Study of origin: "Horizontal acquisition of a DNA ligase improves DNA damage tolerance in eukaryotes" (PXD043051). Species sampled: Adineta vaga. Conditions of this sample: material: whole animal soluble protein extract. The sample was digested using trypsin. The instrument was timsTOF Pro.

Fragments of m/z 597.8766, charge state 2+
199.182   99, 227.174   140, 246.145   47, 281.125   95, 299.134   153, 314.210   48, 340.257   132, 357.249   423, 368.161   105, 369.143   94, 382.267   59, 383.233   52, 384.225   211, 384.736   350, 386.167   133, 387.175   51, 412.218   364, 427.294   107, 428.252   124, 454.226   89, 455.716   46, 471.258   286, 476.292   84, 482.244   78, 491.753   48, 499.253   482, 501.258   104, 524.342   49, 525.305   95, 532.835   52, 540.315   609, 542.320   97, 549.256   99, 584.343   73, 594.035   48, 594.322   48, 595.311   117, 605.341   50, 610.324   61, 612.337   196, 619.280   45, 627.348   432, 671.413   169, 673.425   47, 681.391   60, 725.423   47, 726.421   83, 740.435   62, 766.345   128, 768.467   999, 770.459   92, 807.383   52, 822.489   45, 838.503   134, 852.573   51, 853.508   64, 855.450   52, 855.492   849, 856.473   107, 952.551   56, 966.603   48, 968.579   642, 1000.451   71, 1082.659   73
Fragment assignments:
357.25,y3
671.41,y6
768.47,y7
384.74,y7++
855.49,y8
428.25,y8++
968.58,y9
227.17,b2
340.26,b3
427.29,b4
524.34,b5
725.42,b7
838.50,b8
966.60,b9
199.18,a2
281.13,int(PSN-H2O)
299.13,int(PSN)
314.21,int(LIS)
386.17,int(SPSN)
412.22,int(PSNI)
540.32,int(PSNIK)
Best candidate: LLISPSNIKPL (99%)
Modified residues: none
Molecular formula: C56H99N13O15
Calculated monoisotopic mass: 1193.7384 Da
Bonds covered: 7 of 10
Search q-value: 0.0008
Precursor neutral mass: 1193.739 Da
Specificity: one end was not made by the enzyme